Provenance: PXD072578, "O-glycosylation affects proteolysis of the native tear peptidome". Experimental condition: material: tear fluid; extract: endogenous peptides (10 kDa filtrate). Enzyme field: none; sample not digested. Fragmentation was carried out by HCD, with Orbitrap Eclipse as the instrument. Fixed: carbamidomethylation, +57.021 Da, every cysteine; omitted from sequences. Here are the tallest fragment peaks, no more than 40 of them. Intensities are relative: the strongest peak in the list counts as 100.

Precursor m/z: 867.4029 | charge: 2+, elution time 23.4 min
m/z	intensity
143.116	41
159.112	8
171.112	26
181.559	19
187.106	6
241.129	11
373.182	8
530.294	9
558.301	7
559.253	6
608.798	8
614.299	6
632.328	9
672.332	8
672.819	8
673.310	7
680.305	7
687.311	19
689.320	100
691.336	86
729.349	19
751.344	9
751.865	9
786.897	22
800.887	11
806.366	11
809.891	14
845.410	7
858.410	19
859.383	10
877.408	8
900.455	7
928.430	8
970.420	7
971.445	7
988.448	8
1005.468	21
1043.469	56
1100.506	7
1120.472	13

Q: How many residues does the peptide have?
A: The peptide is 17 residues long.

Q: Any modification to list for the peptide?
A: No, none to report.

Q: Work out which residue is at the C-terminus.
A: Aspartate, symbol D.

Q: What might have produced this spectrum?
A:
1. AVADTRDQADGSRASVD (prob. 99%)

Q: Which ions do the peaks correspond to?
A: [(143.116, "a2"), (159.112, "int(SV-CO)"), (171.112, "b2"), (187.106, "int(SV)"), (373.182, "int(DTR)"), (672.332, "b13++"), (680.305, "y13-H2O++"), (689.320, "y13++"), (691.336, "y7"), (729.349, "b7"), (751.344, "b15++"), (800.887, "b16++"), (806.366, "y8"), (858.410, "prec-H2O++"), (859.383, "y9-H2O"), (877.408, "y9"), (900.455, "a9"), (928.430, "b9"), (988.448, "y10-NH3"), (1005.468, "y10"), (1043.469, "b10"), (1100.506, "b11"), (1120.472, "y11")]

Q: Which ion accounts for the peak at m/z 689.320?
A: m/z 689.320 is identified as y13++, representing the last 13 residues (TRDQADGSRASVD), charge 2+.

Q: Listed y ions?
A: y7, y8, y9, y10, y11 and y13.

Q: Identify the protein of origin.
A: Polymeric immunoglobulin receptor (PIGR, P01833), residues 610 to 626.